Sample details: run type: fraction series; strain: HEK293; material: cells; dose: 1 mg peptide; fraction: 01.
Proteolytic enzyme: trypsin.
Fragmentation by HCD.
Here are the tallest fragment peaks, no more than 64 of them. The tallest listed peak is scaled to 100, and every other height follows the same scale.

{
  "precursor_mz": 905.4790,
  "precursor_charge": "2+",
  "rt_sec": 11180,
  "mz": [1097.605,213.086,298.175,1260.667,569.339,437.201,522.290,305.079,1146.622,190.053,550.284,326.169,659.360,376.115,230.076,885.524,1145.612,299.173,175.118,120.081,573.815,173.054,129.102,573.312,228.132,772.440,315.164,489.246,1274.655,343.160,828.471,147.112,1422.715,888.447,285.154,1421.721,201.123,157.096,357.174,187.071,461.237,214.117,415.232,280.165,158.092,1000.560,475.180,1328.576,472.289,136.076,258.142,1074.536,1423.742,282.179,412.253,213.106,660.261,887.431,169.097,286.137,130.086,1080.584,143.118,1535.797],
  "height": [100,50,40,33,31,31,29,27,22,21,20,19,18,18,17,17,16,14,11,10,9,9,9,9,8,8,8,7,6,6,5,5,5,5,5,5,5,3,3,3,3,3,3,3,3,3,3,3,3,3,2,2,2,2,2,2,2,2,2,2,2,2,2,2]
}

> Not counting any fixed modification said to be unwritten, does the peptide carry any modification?
Yes, it bears cyclisation to pyroglutamate on the N-terminus.

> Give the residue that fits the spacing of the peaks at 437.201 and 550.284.
Gap: 113.083 | Match: leucine or isoleucine (L/I) | Residue mass: 113.084

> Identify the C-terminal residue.
It is arginine (R).

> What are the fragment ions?
1097.605 y9+
1260.667 y10+
437.201 b4+
522.290 a5+
550.284 b5+
326.169 int(LPD)
659.360 y5+
885.524 y7+
175.118 y1+
772.440 y6+
158.092 y1-NH3+
1000.560 y8+
136.076 Imm-Y
412.253 int(LGLQ)
1080.584 y9-NH3+

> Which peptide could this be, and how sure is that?
[Gln->pyro-Glu]-QLPDIYPDLLGLQWR 99%

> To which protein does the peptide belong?
Uncharacterized protein C15orf39 (C15orf39, Q6ZRI6), residues 904 to 918.

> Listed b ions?
b4 and b5.

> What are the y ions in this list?
y1, y5, y6, y7, y8, y9 and y10.